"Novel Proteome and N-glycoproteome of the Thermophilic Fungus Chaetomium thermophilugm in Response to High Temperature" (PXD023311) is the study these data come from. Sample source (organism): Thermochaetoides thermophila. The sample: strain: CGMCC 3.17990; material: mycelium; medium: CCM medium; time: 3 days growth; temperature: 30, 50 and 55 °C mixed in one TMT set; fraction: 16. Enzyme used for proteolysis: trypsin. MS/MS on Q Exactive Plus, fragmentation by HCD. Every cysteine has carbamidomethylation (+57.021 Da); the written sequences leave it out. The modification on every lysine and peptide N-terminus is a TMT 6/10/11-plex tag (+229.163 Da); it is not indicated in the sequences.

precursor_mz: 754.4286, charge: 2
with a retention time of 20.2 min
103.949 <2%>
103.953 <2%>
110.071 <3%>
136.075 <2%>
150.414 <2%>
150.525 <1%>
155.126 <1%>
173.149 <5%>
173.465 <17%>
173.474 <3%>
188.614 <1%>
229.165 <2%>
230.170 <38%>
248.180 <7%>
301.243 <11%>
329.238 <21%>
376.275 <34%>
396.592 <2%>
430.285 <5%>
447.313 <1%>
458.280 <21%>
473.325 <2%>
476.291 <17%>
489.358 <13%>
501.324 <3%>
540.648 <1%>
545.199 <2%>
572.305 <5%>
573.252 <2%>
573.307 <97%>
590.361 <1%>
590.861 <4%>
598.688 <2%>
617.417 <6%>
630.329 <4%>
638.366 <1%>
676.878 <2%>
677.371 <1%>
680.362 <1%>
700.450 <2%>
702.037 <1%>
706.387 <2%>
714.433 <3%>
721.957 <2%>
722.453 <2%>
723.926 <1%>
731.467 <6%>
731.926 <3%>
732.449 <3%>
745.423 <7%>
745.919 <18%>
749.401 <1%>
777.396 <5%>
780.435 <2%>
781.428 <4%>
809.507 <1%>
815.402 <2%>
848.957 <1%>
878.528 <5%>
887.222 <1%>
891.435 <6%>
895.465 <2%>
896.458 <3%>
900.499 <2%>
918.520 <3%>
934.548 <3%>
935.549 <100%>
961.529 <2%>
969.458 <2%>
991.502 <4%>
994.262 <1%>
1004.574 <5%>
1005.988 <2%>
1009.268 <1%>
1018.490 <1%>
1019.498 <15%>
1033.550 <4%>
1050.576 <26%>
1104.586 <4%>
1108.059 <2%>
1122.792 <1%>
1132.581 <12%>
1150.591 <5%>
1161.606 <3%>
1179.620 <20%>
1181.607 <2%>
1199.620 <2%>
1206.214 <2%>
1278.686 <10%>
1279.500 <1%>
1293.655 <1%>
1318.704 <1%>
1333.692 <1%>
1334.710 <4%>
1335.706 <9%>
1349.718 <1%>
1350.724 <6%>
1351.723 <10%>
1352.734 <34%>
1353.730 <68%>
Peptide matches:
#1 VEN[Deamidated]GFNQIK (confidence 99%)
PTMs: deamidation on N3
Error: -1.4 ppm
Share of listed intensity explained: 61%
Bonds covered: 8 of 8
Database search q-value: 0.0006
Protein match: Pyrroloquinoline quinone-dependent pyranose dehydrogenase beta-propeller domain-containing protein (CTHT_0064430, G0SEP0)
Protein's organism: Chaetomium thermophilum
Precursor neutral mass: 1506.843 Da
Explained peaks: 376.275 [y1 +K] | 489.358 [y2 +I] | 617.417 [y3 +Q] | 878.528 [y5 +FN] | 935.549 [y6 +G] | 1050.576 [y7 +N[Deamidated]] | 1179.620 [y8 +E] | 329.238 [b1 +V] | 458.280 [b2 +E] | 573.307 [b3 +N[Deamidated]] | 630.329 [b4 +G] | 777.396 [b5 +F] | 891.435 [b6 +N] | 1019.498 [b7 +Q] | 1132.581 [b8 +I] | 714.433 [y4-NH3] | 918.520 [y6-NH3] | 1033.550 [y7-NH3] | 1161.606 [y8-H2O] | 301.243 [a1] | 430.285 [a2] | 749.401 [a5] | 991.502 [a7] | 1104.586 [a8] | 745.423 [prec-H2O++] | 745.919 [prec-NH3++] | 230.170 [whole tag]